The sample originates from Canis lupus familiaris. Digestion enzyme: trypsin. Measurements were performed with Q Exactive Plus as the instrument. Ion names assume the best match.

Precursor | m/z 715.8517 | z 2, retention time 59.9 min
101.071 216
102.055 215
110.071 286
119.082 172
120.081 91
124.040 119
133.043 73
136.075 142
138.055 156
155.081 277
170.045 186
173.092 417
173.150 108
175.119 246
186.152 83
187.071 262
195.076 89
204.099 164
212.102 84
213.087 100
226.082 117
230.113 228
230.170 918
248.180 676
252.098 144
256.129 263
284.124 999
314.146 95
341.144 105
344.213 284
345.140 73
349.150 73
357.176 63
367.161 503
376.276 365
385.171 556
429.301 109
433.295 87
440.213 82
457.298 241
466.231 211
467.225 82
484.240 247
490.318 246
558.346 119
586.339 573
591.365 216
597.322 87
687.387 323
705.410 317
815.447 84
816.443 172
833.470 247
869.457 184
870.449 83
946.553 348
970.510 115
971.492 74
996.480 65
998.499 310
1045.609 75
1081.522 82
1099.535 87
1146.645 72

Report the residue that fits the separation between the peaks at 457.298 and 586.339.
That is a gap of 129.041, so it matches glutamate (E) (residue mass 129.043).

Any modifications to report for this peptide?
Yes, report a TMT 6/10/11-plex tag on the N-terminus.

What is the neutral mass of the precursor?
By the relation M = (m/z − 1.00728) × 2, M is 1429.689 Da.

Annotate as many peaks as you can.
204.099 y2 | 344.213 b1 | 457.298 b2 | 586.339 b3 | 869.457 b6 | 998.499 b7 | 187.071 y2-NH3 | 314.146 y3-H2O | 429.301 a2 | 558.346 a3 | 970.510 a7 | 101.071 imm. Q | 102.055 imm. E | 230.170 intact tag

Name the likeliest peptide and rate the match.
[TMT6plex]-NLEEPGETQNA
Reliability: 0.99
Other possibilities: nothing close

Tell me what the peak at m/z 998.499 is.
The peak at m/z 998.499 is the ion b7, which here means the first 7 residues (NLEEPGE), charge 1+.

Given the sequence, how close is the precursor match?
The calculated m/z comes out at 715.8517, for an error of 0.0 ppm.

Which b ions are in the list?
b1, b2, b3, b6 and b7.